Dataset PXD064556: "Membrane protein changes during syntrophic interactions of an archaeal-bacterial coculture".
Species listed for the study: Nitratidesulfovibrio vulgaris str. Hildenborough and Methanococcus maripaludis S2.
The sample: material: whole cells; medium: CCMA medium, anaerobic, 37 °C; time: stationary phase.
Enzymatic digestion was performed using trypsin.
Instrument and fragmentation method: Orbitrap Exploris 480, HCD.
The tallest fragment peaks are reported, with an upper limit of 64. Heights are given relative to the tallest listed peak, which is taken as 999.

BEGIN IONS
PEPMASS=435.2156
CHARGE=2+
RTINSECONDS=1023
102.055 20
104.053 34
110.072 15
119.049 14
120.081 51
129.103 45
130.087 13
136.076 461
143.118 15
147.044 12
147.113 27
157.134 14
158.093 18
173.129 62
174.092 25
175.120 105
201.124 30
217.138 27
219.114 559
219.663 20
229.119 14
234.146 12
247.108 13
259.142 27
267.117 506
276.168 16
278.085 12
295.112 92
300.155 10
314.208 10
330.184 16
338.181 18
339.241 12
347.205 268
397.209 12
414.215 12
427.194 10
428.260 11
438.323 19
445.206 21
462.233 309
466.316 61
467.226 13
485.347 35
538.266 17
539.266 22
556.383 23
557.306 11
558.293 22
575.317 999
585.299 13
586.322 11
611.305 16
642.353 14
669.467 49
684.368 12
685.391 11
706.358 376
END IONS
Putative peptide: YMLDATR
How sure: 99%
Molecular formula: C37H60N10O12S; Calculated monoisotopic mass: 868.4113 Da; Mass error: +6.2 ppm; Matched intensity: 71%; Bond coverage: 6 of 6; Species: Nitratidesulfovibrio vulgaris; Observed mass: 868.417 Da; Residues whose order the peaks leave open: none
Peak assignments:
- y1, 175.120
- y2, 276.168
- y3, 347.205
- y4, 462.233
- y5, 575.317
- y6, 706.358
- b2, 295.112
- y1-NH3, 158.093
- y2-NH3, 259.142
- y4-NH3, 445.206
- y5-H2O, 557.306
- y5-NH3, 558.293
- a2, 267.117
- internal LD-CO, 201.124
- internal LD, 229.119
- internal LDA, 300.155
- imm(M), 104.053
- imm(Y), 136.076